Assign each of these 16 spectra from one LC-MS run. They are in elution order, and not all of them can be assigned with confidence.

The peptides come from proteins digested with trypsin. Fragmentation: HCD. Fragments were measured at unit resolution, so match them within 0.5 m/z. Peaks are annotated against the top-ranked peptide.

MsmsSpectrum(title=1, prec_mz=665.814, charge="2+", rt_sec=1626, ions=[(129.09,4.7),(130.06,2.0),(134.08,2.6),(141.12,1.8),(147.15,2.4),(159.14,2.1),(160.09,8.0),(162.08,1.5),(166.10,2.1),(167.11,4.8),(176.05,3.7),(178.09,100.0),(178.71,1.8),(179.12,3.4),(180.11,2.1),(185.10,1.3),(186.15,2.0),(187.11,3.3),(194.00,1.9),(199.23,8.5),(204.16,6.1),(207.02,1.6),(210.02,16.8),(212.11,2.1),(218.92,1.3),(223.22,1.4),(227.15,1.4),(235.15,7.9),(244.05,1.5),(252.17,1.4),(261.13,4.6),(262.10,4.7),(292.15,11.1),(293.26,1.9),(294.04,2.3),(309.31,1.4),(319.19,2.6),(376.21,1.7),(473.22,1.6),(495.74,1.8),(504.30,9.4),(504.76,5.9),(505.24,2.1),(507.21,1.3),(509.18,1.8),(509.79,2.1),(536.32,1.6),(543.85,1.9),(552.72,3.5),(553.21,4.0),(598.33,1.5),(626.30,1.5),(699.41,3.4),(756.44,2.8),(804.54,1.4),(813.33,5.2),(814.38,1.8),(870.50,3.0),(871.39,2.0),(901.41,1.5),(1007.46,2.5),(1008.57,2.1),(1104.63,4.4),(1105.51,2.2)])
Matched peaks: 504.30 y8²⁺, 199.23 a2, 204.16 y2, 813.33 y7, 129.09 y1-H2O, 1104.63 y9, 552.72 y9²⁺, 699.41 y6, 187.11 y2-NH3, 319.19 y3, 1007.46 y8, 147.15 y1, 1105.51 y9 M+1, 1008.57 y8 M+1, 814.38 y7 M+1
Plausible peptides:
#1 LIPH[Carbamidomethyl]NGYC[Carbamidomethyl]DGK - 0.25
#2 LIPHNGYC[Carbamidomethyl]D[Carbamidomethyl]GK - 0.15
#3 something unlisted - 0.60
Same sequence; the site is what is uncertain.

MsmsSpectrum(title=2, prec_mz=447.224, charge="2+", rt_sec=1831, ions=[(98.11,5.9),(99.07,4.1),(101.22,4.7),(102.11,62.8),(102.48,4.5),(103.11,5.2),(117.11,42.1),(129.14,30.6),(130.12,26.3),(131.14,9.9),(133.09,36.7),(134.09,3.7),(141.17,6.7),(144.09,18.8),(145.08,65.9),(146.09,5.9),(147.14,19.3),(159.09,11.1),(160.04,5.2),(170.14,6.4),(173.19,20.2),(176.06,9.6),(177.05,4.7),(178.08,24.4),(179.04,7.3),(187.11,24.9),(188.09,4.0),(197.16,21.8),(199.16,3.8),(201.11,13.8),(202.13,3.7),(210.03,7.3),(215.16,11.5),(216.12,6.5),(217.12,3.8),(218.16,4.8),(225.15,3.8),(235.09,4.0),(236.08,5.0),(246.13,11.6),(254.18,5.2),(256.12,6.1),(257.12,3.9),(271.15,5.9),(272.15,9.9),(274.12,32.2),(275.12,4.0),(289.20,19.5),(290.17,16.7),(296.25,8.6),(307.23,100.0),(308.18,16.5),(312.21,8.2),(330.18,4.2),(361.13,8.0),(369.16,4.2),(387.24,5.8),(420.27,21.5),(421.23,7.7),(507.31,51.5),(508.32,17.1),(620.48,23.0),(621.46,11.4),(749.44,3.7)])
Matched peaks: 307.23 y2, 145.08 b2, 507.31 y4, 117.11 a2, 274.12 b3, 129.14 y1-H2O, 620.48 y5, 420.27 y3, 289.20 y2-H2O, 147.14 y1, 508.32 y4 M+1, 246.13 a3, 621.46 y5 M+1, 421.23 y3 M+1, 256.12 b3-H2O, 387.24 b4, 254.18 y4²⁺, 369.16 b4-H2O, 749.44 y6
Plausible peptides:
#1 SGEISLC[Carbamidomethyl]K - 0.99
Cleavages seen: 6 of 7
Specificity: one end was not made by the enzyme

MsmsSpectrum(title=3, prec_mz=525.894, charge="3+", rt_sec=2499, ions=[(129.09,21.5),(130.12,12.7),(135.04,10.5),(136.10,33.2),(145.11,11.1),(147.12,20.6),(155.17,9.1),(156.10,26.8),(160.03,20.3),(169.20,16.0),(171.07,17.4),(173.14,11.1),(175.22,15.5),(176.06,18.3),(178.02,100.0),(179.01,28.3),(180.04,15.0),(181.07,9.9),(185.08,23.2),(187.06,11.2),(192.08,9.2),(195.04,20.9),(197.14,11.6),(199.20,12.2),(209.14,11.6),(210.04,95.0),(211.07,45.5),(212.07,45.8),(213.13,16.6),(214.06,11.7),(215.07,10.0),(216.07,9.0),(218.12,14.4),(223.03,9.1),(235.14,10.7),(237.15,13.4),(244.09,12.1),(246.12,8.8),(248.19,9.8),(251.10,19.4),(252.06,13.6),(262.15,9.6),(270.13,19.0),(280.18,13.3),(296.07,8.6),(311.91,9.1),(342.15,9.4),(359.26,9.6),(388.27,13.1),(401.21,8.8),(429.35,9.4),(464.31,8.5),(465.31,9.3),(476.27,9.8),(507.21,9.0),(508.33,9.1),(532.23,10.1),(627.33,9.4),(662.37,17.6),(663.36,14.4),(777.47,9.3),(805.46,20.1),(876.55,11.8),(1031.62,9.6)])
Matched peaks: 136.10 Y immonium, 156.10 y1, 805.46 y8, 270.13 y3, 244.09 b3, 145.11 b2, 532.23 y5, 401.21 y4
Plausible peptides:
#1 SGVYQHVSGEMMGGH - 0.90
Cleavages seen: 7 of 14
Specificity: one end was not made by the enzyme

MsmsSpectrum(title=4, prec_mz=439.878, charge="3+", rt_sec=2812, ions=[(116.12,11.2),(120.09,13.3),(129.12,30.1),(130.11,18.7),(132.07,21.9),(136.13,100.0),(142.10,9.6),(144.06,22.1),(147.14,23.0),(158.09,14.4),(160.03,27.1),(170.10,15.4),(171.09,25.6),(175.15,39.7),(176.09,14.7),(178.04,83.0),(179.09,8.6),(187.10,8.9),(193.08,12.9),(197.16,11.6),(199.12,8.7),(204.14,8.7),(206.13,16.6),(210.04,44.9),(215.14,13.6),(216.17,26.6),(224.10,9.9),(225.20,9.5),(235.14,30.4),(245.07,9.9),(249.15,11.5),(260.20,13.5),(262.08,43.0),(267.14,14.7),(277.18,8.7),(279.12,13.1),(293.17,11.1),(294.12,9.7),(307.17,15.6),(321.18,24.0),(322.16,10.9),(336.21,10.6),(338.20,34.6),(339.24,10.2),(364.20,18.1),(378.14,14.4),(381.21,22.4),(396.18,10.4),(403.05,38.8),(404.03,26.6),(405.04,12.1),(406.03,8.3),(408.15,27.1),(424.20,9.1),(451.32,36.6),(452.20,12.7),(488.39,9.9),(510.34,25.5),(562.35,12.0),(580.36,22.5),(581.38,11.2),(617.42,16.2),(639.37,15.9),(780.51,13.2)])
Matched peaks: 136.13 Y immonium, 175.15 y1, 451.32 y3, 338.20 y2, 510.34 b3, 321.18 y2-NH3, 580.36 y4, 381.21 b2, 639.37 b4, 158.09 y1-NH3, 452.20 y3 M+1, 581.38 y4 M+1
Plausible peptides:
#1 WH[Carbamidomethyl]EEVEIYR - 0.60
#2 [Carbamidomethyl]-WHEEVEIYR - 0.10
#3 something unlisted - 0.30
Same sequence; the site is what is uncertain.

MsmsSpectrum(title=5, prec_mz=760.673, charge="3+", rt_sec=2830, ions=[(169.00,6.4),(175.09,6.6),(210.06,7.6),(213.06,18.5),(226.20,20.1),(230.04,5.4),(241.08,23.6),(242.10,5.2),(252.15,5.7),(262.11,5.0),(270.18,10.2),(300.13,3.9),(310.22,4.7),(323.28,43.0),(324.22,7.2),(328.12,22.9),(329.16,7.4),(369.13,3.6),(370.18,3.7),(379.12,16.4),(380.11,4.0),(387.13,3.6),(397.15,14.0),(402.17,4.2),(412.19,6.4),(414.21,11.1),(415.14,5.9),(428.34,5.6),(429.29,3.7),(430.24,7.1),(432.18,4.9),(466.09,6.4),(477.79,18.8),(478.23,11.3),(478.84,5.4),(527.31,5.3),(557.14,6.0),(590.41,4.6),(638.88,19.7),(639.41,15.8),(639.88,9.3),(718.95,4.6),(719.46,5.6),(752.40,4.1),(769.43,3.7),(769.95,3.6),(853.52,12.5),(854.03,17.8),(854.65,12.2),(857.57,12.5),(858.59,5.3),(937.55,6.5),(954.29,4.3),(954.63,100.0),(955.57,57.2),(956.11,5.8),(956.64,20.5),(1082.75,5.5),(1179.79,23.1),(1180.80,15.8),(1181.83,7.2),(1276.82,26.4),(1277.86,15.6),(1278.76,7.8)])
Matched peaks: 954.63 y9, 955.57 y9 M+1, 1276.82 y12, 241.08 b2, 1179.79 y11, 328.12 b3, 638.88 y12²⁺, 477.79 y9²⁺, 1180.80 y11 M+1, 1277.86 y12 M+1, 397.15 b4-H2O, 853.52 y16²⁺, 857.57 y8, 937.55 y9-NH3, 428.34 y4, 1082.75 y10, 858.59 y8 M+1, 310.22 b3-H2O, 590.41 y11²⁺, 718.95 y13²⁺, 300.13 a3, 769.43 y14²⁺
Plausible peptides:
#1 C[Pyro-carbamidomethyl]PSSC[Carbamidomethyl]PATC[Carbamidomethyl]PPKPPTC[Carbamidomethyl]APGVR - 0.75
#2 something unlisted - 0.25

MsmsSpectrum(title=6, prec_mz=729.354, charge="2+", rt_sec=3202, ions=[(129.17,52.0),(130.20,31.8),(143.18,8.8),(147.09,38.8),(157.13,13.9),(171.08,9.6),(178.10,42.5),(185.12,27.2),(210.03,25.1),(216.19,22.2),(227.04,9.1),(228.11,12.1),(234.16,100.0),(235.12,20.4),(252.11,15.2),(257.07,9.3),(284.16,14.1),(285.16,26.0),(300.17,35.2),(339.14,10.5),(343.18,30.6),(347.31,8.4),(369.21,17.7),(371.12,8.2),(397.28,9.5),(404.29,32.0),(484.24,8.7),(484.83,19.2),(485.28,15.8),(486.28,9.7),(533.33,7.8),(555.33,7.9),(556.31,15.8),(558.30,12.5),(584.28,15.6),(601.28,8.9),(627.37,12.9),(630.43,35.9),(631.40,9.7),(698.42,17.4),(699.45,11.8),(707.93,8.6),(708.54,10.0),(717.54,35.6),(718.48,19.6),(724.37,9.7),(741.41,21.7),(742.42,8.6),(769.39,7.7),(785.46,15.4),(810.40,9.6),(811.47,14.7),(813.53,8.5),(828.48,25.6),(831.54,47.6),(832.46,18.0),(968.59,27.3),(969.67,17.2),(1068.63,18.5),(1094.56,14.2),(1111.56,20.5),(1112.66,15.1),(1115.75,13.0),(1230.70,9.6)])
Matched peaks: 234.16 y2, 129.17 y1-H2O, 831.54 y8, 147.09 y1, 630.43 y6, 717.54 y7, 404.29 y4, 343.18 b3, 968.59 y9, 828.48 b7, 216.19 y2-H2O, 741.41 b6, 1111.56 b10, 718.48 y7 M+1, 484.83 y9²⁺, 832.46 y8 M+1, 969.67 y9 M+1, 1112.66 b10 M+1, 811.47 b7-NH3, 1094.56 b10-NH3, 1115.75 y10, 627.37 b5, 558.30 y10²⁺, 228.11 b2, 631.40 y6 M+1, 724.37 b6-NH3, 810.40 b7-H2O, 1230.70 y11, 742.42 b6 M+1, 813.53 y8-H2O, 347.31 y3, 533.33 y5
Plausible peptides:
#1 [Carbamyl]-ALDFHNSPEGISK - 0.80
#2 something unlisted - 0.20

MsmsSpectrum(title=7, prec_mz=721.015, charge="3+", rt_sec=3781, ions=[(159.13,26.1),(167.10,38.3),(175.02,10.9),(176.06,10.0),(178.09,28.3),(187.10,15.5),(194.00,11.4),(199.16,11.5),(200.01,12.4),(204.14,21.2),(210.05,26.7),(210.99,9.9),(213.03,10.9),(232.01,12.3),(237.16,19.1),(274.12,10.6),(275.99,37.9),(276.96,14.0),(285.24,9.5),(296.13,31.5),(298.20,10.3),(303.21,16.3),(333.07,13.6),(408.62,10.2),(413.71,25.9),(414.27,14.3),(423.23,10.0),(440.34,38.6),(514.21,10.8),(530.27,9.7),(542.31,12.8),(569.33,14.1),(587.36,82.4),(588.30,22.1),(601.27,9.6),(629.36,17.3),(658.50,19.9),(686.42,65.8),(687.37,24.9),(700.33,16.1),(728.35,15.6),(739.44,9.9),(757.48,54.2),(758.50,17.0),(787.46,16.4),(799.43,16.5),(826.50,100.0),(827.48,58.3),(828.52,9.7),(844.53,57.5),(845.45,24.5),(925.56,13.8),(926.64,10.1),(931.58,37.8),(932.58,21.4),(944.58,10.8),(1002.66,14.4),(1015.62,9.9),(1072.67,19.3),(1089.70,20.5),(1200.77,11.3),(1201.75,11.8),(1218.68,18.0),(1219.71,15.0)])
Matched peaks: none made
Plausible peptides: unidentified

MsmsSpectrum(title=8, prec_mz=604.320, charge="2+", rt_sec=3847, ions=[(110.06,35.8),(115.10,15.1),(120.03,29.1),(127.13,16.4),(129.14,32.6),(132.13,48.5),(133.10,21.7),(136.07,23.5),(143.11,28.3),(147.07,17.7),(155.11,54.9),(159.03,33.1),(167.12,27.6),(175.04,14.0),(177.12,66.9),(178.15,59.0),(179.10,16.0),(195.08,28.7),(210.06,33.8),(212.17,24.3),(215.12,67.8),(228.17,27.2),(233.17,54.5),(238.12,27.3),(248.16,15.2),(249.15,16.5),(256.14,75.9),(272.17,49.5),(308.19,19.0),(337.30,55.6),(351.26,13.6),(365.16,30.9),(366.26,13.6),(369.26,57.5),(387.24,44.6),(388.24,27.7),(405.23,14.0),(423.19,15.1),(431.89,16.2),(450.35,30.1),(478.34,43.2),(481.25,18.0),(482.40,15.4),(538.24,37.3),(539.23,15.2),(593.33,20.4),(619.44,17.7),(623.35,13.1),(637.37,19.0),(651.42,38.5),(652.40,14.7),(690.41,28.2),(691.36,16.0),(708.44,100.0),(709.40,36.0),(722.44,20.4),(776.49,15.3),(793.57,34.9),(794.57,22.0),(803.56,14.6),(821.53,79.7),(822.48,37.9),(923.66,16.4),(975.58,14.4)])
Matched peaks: 708.44 b7, 821.53 b8, 233.17 y2, 132.13 y1, 387.24 y4, 478.34 b5, 822.48 b8 M+1, 709.40 b7 M+1, 110.06 H immonium, 210.06 b3-H2O, 365.16 b4, 450.35 a5, 143.11 a2, 690.41 b7-H2O, 228.17 b3, 593.33 b6, 691.36 b7-H2O M+1, 975.58 b10
Plausible peptides:
#1 AVGHLDDLPGTL - 0.99
Cleavages seen: 8 of 11
Specificity: one end was not made by the enzyme

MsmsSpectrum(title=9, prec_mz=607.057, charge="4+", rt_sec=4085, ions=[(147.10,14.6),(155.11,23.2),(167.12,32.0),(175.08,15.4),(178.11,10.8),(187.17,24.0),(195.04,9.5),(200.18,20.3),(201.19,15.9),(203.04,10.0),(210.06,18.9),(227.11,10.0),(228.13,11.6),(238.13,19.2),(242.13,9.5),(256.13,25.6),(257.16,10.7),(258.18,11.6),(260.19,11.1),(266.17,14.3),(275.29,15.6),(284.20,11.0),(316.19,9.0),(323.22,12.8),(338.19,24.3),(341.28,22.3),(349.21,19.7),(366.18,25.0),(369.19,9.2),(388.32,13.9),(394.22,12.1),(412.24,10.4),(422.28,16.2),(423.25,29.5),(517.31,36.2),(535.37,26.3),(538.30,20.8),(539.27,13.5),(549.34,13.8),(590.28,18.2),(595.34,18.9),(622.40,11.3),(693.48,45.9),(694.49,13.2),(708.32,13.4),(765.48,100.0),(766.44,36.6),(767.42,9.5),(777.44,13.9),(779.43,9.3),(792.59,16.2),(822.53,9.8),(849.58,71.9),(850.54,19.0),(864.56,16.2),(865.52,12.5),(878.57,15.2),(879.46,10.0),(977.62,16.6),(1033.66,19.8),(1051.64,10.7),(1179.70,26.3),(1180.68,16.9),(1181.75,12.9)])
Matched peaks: none made
Plausible peptides: no confident match

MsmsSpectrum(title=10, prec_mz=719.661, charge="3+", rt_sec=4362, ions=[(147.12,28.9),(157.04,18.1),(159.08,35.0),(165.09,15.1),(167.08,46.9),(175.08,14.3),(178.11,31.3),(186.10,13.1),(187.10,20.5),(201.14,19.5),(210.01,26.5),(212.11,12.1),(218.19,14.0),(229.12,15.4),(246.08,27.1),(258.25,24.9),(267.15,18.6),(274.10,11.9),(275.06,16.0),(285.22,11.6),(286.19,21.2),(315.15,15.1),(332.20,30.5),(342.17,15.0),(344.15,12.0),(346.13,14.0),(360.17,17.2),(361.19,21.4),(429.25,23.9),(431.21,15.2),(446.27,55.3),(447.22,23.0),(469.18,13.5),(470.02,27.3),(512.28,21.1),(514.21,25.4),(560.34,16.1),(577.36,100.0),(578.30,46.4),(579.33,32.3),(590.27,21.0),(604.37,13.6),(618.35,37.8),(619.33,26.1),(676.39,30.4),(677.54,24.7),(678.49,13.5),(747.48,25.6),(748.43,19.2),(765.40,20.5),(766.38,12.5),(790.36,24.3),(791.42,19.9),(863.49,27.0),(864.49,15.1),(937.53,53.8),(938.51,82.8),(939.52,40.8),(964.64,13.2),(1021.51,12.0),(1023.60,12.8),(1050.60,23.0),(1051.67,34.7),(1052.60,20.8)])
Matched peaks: 577.36 y5, 446.27 y4, 937.53 b7, 578.30 y5 M+1, 618.35 b4, 332.20 y3, 676.39 y6, 147.12 y1, 747.48 y7, 429.25 y4-NH3, 447.22 y4 M+1, 1050.60 b8, 765.40 b5, 201.14 y2-NH3, 560.34 y5-NH3 or b9-H2O²⁺, 218.19 y2, 766.38 b5 M+1
Plausible peptides:
#1 [Carbamidomethyl]-FFEHFGDLSSADAVMNNAK - 0.50
#2 FFEH[Carbamidomethyl]FGDLSSADAVMNNAK - 0.15
#3 FFE[Carbamidomethyl]HFGDLSSADAVMNNAK - 0.05
#4 something unlisted - 0.30
Same sequence; the site is what is uncertain.

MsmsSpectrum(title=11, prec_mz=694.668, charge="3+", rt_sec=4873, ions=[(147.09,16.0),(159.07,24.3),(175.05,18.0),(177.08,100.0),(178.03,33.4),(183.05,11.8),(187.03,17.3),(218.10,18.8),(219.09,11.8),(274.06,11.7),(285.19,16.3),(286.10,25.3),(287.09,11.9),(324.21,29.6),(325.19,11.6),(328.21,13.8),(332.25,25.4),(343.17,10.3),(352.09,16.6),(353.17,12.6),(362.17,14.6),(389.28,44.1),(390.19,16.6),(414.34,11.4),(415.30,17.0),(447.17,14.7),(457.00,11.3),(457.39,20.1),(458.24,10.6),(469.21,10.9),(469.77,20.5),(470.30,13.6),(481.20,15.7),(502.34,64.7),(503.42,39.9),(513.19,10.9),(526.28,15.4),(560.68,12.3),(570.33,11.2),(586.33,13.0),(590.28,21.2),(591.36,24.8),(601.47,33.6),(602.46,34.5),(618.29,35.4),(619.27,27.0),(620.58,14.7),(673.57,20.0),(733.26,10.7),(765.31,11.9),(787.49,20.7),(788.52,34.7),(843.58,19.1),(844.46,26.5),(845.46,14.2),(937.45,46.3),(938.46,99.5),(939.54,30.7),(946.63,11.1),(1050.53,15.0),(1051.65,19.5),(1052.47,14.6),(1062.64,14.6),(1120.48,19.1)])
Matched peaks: 177.08 a1, 502.34 y5, 937.45 b7, 389.28 y4, 618.29 b4, 601.47 y6, 324.21 a2, 332.25 y3, 590.28 a4, 787.49 y8, 218.10 y2, 390.19 y4 M+1, 147.09 y1, 481.20 b3, 1050.53 b8, 765.31 b5, 469.21 b7²⁺, 733.26 y15²⁺
Plausible peptides:
#1 [Carbamidomethyl]-FFEHFGDLSSADAVLGNAK - 0.90
Cleavages seen: 12 of 18

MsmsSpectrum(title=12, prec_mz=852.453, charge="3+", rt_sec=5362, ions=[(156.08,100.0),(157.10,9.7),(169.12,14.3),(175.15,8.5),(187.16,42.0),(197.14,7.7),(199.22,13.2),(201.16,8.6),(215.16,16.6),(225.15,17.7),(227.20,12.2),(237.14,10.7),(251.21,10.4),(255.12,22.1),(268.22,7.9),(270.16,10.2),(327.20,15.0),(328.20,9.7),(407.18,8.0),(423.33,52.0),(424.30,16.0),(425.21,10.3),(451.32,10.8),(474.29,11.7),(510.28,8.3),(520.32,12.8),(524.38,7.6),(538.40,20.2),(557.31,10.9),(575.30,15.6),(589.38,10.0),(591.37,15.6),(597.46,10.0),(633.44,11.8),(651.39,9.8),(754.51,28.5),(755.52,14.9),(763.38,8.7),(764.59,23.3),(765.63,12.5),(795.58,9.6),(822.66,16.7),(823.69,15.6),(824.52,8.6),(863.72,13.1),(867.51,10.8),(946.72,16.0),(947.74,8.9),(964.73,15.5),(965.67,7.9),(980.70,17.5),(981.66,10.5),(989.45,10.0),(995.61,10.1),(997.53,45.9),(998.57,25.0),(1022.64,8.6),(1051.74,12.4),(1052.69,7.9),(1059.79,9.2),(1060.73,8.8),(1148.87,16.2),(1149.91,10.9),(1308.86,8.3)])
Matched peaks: 156.08 y1, 423.33 y4, 997.53 y9, 998.57 y9 M+1, 764.59 b7, 255.12 y2, 538.40 b5, 1148.87 b11, 424.30 y4 M+1, 946.72 b9-H2O, 575.30 b11²⁺, 964.73 b9, 199.22 a2, 863.72 b8, 765.63 b7 M+1, 227.20 b2, 633.44 b6-H2O, 1149.91 b11 M+1, 451.32 b4, 237.14 y2-H2O, 651.39 b6, 1059.79 b10-H2O, 947.74 b9-H2O M+1, 1308.86 b12, 965.67 b9 M+1, 524.38 y5
Plausible peptides:
#1 LLSHSLLVTLAC[Carbamidomethyl]HLPNDFTPAVH - 0.99
Cleavages seen: 14 of 22
Specificity: one end was not made by the enzyme

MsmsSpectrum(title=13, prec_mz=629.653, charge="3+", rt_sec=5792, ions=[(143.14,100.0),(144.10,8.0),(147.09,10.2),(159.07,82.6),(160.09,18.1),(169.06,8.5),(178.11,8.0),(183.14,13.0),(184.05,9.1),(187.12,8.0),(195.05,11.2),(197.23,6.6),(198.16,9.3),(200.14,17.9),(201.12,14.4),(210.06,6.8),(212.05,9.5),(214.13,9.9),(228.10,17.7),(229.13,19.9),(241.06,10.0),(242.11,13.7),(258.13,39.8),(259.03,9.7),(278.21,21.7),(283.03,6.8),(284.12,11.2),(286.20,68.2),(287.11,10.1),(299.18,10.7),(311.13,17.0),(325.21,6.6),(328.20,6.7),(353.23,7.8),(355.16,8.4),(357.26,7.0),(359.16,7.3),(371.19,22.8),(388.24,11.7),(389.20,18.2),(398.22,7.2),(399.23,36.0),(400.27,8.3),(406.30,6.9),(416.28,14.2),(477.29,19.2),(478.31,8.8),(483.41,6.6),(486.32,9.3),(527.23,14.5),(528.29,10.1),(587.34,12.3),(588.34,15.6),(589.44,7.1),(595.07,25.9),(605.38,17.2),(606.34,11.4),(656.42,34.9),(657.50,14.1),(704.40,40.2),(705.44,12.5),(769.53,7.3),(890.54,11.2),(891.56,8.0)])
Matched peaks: 143.14 a1, 159.07 W immonium, 286.20 b2, 704.40 y6, 258.13 a2, 399.23 b3, 656.42 b5, 371.19 a3, 278.21 y2, 477.29 y4, 389.20 y3-NH3, 605.38 y5, 588.34 y5-NH3, 527.23 b4, 657.50 b5 M+1, 705.44 y6 M+1, 587.34 y5-H2O, 388.24 y3-H2O, 890.54 y7, 147.09 y1, 400.27 b3 M+1, 891.56 y7 M+1, 769.53 b6, 589.44 y5-NH3 M+1, 406.30 y3
Plausible peptides:
#1 [Carbamidomethyl]-IDLQEINNWVQAQMK - 0.70
#2 [Carbamidomethyl]-LDLQEINNWVQAQMK - 0.05
#3 something unlisted - 0.25
I/L variants: identical fragment masses.

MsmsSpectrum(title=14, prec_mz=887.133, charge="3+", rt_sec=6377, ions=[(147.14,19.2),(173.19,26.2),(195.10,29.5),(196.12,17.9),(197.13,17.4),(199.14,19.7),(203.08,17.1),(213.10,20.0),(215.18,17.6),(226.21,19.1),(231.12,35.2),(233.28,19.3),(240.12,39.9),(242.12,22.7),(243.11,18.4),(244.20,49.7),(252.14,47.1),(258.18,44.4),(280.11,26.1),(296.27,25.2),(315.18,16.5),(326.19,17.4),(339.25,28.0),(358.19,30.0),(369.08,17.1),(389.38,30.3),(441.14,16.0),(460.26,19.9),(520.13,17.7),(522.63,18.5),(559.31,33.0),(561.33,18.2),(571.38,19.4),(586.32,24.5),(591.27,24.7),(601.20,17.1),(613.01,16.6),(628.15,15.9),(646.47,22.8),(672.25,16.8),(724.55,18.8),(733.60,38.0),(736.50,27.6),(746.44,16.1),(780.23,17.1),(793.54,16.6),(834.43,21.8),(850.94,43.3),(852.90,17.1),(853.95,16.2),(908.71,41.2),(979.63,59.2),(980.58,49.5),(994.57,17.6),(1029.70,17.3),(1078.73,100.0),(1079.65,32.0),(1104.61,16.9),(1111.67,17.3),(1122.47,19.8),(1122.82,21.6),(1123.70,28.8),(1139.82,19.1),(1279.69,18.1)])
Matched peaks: 1078.73 y10, 979.63 y9, 908.71 y8, 559.31 y5, 389.38 y3, 736.50 b6-NH3, 296.27 b2-H2O, 646.47 y6, 147.14 y1, 1139.82 b9, 994.57 b8-NH3, 1111.67 a9, 793.54 y7
Plausible peptides:
#1 QK[Carbamidomethyl]PQITEEQLETVVADFSGLLEK - 0.20
#2 [Carbamidomethyl]-QKPQITEEQLETVVADFSGLLEK - 0.20
#3 QKPQITE[Carbamidomethyl]EQLETVVADFSGLLEK - 0.15
#4 QKPQITEE[Carbamidomethyl]QLETVVADFSGLLEK - 0.15
#5 something unlisted - 0.30
Same sequence; the site is what is uncertain.

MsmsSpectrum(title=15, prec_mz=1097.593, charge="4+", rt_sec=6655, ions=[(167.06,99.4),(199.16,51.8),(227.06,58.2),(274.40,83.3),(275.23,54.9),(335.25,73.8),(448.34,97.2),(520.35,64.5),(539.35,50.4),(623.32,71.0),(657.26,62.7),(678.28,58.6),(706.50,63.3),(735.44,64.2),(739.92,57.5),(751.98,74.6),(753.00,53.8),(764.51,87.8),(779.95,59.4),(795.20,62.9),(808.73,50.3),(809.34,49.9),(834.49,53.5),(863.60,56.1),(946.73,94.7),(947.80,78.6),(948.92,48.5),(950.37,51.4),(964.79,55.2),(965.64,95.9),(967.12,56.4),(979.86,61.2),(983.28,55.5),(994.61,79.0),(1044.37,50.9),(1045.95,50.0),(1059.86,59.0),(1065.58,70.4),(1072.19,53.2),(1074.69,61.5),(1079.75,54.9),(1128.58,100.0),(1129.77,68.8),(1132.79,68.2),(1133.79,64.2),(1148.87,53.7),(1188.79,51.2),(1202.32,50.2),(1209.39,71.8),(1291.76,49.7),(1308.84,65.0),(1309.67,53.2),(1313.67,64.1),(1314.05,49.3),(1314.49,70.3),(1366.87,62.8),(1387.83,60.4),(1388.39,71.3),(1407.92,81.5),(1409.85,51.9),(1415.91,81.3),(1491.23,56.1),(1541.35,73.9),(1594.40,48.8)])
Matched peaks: 1128.58 y21²⁺, 448.34 y4, 764.51 b7, 274.40 y5²⁺, 1407.92 y13, 994.61 y18²⁺ or b27³⁺, 335.25 y3, 1132.79 y11, 1308.84 b12, 520.35 b5-H2O, 735.44 y7, 1366.87 y25²⁺, 779.95 b14²⁺, 863.60 b8, 1491.23 b27²⁺, 1079.75 y20²⁺, 1148.87 b11, 834.49 y8, 1309.67 b12 M+1, 199.16 a2, 539.35 b10²⁺
Plausible peptides:
#1 LLSHSLLVTLAC[Carbamidomethyl]HLPNDFTPAVH[Carbamidomethyl]ASLDKFLANVSTVLTSK - 0.50
#2 LLSHSLLVTLAC[Carbamidomethyl]HLPNDFTPAVHASLD[Carbamidomethyl]KFLANVSTVLTSK - 0.10
#3 something unlisted - 0.40
Same sequence; the site is what is uncertain.

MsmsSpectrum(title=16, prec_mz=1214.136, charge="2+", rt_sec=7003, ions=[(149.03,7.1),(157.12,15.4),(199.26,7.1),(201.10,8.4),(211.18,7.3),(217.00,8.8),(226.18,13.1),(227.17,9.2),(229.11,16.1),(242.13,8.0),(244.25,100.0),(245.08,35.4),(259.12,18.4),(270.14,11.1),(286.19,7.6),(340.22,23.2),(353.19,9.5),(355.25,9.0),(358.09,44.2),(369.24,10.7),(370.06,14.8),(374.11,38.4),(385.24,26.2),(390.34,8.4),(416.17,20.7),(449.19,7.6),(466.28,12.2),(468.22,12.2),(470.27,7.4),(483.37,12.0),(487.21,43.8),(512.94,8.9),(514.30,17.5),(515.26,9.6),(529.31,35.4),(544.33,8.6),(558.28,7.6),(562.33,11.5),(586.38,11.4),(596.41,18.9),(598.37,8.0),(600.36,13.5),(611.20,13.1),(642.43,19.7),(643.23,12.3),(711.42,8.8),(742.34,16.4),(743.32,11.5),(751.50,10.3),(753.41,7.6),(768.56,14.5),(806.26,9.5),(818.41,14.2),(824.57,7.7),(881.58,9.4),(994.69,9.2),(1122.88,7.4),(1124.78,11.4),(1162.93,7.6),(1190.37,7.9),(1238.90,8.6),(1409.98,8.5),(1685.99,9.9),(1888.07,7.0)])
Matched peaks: 244.25 y2, 529.31 y5, 385.24 b3, 416.17 y4, 642.43 y6, 514.30 b4, 742.34 b6, 157.12 b1, 226.18 y2-H2O, 1124.78 y10, 270.14 b2, 1685.99 y15, 1409.98 y13, 242.13 a2, 1190.37 b10
Plausible peptides:
#1 [Carbamyl]-ILDEEVFEGDIQQLLIIGDPK - 0.90
Cleavages seen: 12 of 20